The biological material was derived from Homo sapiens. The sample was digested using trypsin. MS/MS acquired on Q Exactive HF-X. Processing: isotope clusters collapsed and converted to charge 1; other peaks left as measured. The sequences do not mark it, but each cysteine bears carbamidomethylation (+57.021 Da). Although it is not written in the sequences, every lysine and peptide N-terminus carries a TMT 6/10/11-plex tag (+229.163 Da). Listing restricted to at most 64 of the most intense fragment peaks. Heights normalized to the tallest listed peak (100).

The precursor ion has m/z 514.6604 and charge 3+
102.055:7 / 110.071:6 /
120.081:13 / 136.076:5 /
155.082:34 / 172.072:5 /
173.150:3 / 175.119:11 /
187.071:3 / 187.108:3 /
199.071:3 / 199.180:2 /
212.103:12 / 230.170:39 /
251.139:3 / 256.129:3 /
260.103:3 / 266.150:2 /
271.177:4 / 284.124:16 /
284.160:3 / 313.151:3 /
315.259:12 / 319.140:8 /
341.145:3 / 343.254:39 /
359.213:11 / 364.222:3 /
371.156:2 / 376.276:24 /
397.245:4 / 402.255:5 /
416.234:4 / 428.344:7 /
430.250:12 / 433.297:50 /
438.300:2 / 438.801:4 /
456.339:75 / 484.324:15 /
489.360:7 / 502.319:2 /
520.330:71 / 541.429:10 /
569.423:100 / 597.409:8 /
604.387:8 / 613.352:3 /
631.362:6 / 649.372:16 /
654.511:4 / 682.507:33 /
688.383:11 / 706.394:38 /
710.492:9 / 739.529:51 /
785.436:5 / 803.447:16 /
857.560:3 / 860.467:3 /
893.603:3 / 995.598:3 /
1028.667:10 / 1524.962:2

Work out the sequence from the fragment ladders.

The neutral mass calculated from the precursor m/z 514.6604 and charge 3+ is 1540.959 Da.

The y series is read from the C-terminus and starts from water plus a proton (19.018):
y1 376.276: +357.258 = K(+229.16)
y2 433.297: +57.021 = G
y3 520.330: +87.033 = S
y4 649.372: +129.042 = E
y5 706.394: +57.022 = G
y6 803.447: +97.053 = P
y7 860.467: +57.020 = G
From the final y ion to the whole peptide (MH+): 681.50 = a gap, left open

The b-ion series, read from the N-terminus, with a start of 1.007 (one proton):
b1 343.254: +342.247 = L/I with the terminal +229.16
b2 456.339: +113.085 = L/I
b3 569.423: +113.084 = L/I
b4 682.507: +113.084 = L/I
b5 739.529: +57.022 = G
b7 893.603: +154.074 = a gap (could be G + P, in either order)

So the match is LLLLGPGESGK, and its mass works out to 1540.959 Da. These steps cannot tell L from I.

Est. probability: 99%
Ions assigned:
376.276	y_1 +K
433.297	y_2 +G
520.330	y_3 +S
649.372	y_4 +E
706.394	y_5 +G
803.447	y_6 +P
860.467	y_7 +G
343.254	b_1 +L
456.339	b_2 +L
569.423	b_3 +L
682.507	b_4 +L
739.529	b_5 +G
893.603	b_7 +PG
502.319	y_3-H2O
631.362	y_4-H2O
688.383	y_5-H2O
785.436	y_6-H2O
315.259	a_1
428.344	a_2
541.429	a_3
654.511	a_4
155.082	GP internal
187.071	GE internal
212.103	GPG internal
284.124	PGE internal
341.145	GPGE internal
371.156	PGES internal
102.055	imm. E
230.170	intact tag